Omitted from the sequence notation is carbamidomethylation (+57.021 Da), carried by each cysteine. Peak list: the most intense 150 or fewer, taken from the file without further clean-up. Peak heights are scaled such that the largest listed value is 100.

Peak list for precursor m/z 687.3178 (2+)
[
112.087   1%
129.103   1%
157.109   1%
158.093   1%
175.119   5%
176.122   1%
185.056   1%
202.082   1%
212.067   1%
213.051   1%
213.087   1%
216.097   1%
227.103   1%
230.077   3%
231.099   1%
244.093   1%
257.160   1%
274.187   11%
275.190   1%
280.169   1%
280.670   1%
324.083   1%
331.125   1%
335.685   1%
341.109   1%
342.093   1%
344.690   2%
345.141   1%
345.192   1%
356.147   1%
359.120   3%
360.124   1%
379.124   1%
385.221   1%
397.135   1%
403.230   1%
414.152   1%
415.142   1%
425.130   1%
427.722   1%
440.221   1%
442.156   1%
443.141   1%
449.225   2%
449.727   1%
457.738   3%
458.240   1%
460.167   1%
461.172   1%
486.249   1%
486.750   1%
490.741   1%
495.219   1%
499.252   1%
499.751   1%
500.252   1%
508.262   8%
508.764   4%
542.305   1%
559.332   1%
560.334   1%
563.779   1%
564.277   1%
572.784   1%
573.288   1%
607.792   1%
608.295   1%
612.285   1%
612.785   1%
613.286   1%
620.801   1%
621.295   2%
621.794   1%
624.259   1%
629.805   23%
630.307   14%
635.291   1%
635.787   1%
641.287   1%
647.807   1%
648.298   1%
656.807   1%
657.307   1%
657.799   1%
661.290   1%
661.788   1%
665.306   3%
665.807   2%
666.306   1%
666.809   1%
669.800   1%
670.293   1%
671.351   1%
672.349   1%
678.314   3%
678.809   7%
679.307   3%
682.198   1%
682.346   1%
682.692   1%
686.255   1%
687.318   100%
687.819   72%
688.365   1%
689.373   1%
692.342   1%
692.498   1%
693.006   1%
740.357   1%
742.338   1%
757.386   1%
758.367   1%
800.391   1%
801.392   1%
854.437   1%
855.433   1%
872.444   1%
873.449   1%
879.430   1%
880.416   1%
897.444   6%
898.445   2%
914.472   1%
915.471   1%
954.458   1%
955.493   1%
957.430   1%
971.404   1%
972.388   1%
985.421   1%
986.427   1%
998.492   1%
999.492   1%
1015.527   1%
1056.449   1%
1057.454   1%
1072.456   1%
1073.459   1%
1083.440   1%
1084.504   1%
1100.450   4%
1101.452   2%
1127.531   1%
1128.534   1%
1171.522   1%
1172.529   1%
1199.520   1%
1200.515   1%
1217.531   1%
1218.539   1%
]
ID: DNETPEEREVR
Estimated probability: 0.99
PTMs: none
Precursor error: -0.6 ppm
Observed mass: 1372.621 Da
Stretches of unproven order: P5-E6
Identified fragments: imm(R-NH3) (112.09), y1-H2O (157.11), y1-NH3 (158.09), y1 (175.12), y1 M+1 (176.12), a2 (202.08), b2-H2O (212.07), b2-NH3 (213.05), ET-H2O internal (213.09), NE-CO internal (216.10), PE internal (227.10), b2 (230.08), ET internal (231.10), NE internal (244.09), y2-NH3 (257.16), y2 (274.19), y2 M+1 (275.19), a3 (331.13), y5-H2O(2+) (335.69), b3-H2O (341.11), b3-NH3 (342.09), y5(2+) (344.69), NET internal (345.14), y5(2+) M+1 (345.19), PEE internal (356.15), b3 (359.12), b3 M+1 (360.12), y3-H2O (385.22), y3 (403.23), b4-H2O (442.16), b4-NH3 (443.14), y7-NH3(2+) (449.23), y7-NH3(2+) M+1 (449.73), y7(2+) (457.74), y7(2+) M+1 (458.24), b4 (460.17), b4 M+1 (461.17), y8-H2O(2+) (499.25), y8-NH3(2+) (499.75), y8-NH3(2+) M+1 (500.25), y8(2+) (508.26), y8(2+) M+1 (508.76), y4-NH3 (542.31), y4 (559.33), y4 M+1 (560.33), y9-H2O(2+) (563.78), y9-H2O(2+) M+1 (564.28), y9(2+) (572.78), y9(2+) M+1 (573.29), y10-H2O(2+) (620.80), y10-NH3(2+) (621.30), y10-NH3(2+) M+1 (621.79), y10(2+) (629.81), y10(2+) M+1 (630.31), PEERE internal (641.29), y5-NH3 (671.35), y5-NH3 M+1 (672.35), precursor-H2O(2+) (678.31), precursor-NH3(2+) (678.81), precursor-NH3(2+) M+1 (679.31), precursor(2+) (687.32), precursor(2+) M+1 (687.82), PEEREV internal (740.36), y6-NH3 (800.39), y6-NH3 M+1 (801.39), y7-NH3 (897.44), y7-NH3 M+1 (898.45), y7 (914.47), y7 M+1 (915.47), b8 (971.40), y8-NH3 (998.49), y8-NH3 M+1 (999.49), y8 (1015.53), a9 (1072.46), a9 M+1 (1073.46), b9 (1100.45), b9 M+1 (1101.45), y9-NH3 (1127.53), y9-NH3 M+1 (1128.53), a10 (1171.52), a10 M+1 (1172.53), b10 (1199.52), b10 M+1 (1200.52)

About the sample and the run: The sample: run type: standard. The peptide ions were fragmented by HCD. The peptides are synthetic standards.